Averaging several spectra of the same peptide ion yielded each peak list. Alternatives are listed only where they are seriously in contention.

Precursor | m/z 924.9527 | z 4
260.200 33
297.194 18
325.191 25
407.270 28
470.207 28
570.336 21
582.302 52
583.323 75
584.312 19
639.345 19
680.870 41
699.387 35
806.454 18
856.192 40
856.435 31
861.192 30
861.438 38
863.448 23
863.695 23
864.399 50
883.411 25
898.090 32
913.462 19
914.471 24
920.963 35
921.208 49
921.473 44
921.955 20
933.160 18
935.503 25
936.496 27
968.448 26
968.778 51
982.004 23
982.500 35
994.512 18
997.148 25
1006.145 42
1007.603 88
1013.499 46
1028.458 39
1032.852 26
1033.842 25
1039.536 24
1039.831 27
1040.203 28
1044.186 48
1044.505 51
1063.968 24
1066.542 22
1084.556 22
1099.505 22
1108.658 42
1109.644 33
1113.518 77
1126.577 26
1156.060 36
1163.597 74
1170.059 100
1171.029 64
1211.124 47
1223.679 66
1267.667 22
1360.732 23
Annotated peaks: 260.200: y2+ +IK, 407.270: y3+ +F, 570.336: y4+ +Y, 1007.603: y8+, 1108.658: y9+ +T, 1223.679: y10+ +D, 1360.732: y11+ +H, 680.870: y11++, 994.512: y26+++, 1032.852: y27+++ +D, 470.207: b4-H2O+, 1109.644: y9+ 13C
Leading candidate: QFPN(deam)IDN(deam)AYMELGTN(deam)RADAVLHDTPNILYFIK
Estimated confidence: 0.90
Could also be: nothing close
Modifications: deamidation on N4, deamidation on N7 and deamidation on N15
Calculated monoisotopic mass: 3695.7818 Da
Cleavages seen: 9 of 31
Protein match: Glutamine-binding periplasmic protein (glnH, P0AEQ3)
Residues: 157-188
Residues the ladder does not order: Q1-I5, N7-L21, P25-L28, I31-K32

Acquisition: This sample is of Escherichia coli origin. Spectra were acquired by HCD fragmentation.